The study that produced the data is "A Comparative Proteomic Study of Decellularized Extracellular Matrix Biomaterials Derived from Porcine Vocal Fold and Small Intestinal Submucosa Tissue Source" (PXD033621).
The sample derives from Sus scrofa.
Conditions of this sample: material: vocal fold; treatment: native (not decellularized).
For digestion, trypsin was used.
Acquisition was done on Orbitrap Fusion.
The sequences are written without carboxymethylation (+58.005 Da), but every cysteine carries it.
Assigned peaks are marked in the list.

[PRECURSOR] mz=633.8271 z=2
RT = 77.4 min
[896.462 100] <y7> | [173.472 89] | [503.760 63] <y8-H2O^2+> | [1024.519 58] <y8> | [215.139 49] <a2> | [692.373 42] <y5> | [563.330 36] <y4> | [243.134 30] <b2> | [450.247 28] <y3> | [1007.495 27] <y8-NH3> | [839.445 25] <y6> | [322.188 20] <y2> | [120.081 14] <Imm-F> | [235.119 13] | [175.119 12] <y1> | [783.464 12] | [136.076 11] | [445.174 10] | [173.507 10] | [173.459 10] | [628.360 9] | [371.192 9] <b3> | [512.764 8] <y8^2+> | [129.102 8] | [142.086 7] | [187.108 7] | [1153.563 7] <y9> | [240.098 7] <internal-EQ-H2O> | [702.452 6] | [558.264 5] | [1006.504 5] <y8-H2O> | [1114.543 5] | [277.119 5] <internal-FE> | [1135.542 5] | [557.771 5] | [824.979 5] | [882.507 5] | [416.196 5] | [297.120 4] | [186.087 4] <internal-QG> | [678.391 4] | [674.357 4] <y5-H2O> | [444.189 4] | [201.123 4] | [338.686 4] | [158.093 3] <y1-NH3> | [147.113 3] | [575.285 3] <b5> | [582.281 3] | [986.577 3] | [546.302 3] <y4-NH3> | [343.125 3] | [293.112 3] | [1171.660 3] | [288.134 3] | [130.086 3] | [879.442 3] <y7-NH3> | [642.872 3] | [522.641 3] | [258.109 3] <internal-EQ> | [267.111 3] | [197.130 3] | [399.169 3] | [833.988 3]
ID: LEQGFELQFR
Match confidence: very high
Chemical formula: C58H87N15O17
Calculated mass: 1265.6404 Da
Error: -0.6 ppm
Intensity explained: 66%
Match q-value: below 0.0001
Stretches of unproven order: none